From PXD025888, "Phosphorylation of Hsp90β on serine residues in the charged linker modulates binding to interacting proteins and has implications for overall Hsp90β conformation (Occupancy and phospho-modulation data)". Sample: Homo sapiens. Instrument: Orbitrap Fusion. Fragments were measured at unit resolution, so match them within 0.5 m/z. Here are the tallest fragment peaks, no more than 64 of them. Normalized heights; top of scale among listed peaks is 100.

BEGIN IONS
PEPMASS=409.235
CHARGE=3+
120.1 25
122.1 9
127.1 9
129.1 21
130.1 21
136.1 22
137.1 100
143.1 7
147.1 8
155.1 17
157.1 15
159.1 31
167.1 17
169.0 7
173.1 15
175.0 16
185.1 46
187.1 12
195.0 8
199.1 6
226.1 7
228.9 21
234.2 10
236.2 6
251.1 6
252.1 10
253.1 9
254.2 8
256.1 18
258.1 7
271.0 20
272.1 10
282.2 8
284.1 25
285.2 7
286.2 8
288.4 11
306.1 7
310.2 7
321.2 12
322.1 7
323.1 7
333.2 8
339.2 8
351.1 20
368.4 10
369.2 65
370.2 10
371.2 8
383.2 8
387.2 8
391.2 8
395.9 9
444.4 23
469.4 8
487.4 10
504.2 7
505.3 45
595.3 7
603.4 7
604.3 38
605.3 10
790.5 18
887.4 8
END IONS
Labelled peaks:
y1: 185.1
y3: 369.2
y4: 505.3
y5: 604.3
y6: 790.5
y6^2: 395.9
y7: 887.4
y7^2: 444.4
b2: 252.1
b3: 339.2
y1-H2O: 167.1
b2-H2O: 234.2
b3-H2O: 321.2
imm(W): 159.1
y3 iso1: 370.2
y5 iso1: 605.3
Peptide: K[Label:13C(6)15N(2)]DSPWVK[Label:13C(6)15N(2)]PSR[Label:13C(6)15N(4)] - 99%
Mods: a heavy SILAC label on K1, a heavy SILAC label on K7 and a heavy SILAC label on R10 | Elemental formula: C36[13C]18H86N8[15N]8O15 | Share of listed intensity explained: 36% | Organism: Homo sapiens | Precursor neutral mass: 1224.683 Da